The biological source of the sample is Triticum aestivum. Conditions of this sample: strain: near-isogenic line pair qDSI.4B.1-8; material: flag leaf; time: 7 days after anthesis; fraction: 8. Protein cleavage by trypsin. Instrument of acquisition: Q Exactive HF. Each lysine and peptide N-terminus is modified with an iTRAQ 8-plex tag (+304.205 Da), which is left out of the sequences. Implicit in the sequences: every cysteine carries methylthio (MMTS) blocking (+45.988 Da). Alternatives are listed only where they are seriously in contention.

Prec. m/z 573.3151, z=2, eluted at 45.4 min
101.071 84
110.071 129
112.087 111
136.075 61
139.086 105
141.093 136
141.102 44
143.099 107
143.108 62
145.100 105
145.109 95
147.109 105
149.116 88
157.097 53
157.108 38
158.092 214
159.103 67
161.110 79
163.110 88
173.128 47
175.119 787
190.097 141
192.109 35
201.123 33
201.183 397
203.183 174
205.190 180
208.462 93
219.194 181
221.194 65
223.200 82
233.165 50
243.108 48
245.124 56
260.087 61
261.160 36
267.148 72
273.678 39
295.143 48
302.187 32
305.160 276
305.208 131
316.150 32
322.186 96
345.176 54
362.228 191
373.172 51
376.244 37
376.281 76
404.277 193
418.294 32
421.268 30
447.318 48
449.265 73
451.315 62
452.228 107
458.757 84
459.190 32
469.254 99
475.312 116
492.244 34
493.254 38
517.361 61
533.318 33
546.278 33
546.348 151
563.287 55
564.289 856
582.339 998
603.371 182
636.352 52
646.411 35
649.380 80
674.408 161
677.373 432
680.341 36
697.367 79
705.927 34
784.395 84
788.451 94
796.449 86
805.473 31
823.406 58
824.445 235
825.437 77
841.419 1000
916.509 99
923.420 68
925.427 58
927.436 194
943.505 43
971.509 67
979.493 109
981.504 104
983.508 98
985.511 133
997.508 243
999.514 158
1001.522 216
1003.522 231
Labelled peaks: 175.119 (y1), 322.186 (y2), 469.254 (y3), 582.339 (y4), 697.367 (y5), 784.395 (y6), 362.228 (b1), 449.265 (b2), 564.289 (b3), 677.373 (b4), 824.445 (b5), 971.509 (b6), 157.108 (y1-H2O), 158.092 (y1-NH3), 305.160 (y2-NH3), 452.228 (y3-NH3), 680.341 (y5-NH3), 546.278 (b3-H2O), 421.268 (a2), 649.380 (a4), 796.449 (a5), 316.150 (int. SDL), 112.087 (immonium R-NH3)
Sequence: GSDLFFR
Estimated confidence: confident
Also possible: none found
PTMs: only the fixed ones
Elemental formula: C46[13C]7H80N13[15N]O14
Intensity explained: 39%
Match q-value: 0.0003
Neutral mass: 1144.616 Da
Order not fixed by the main ion series: none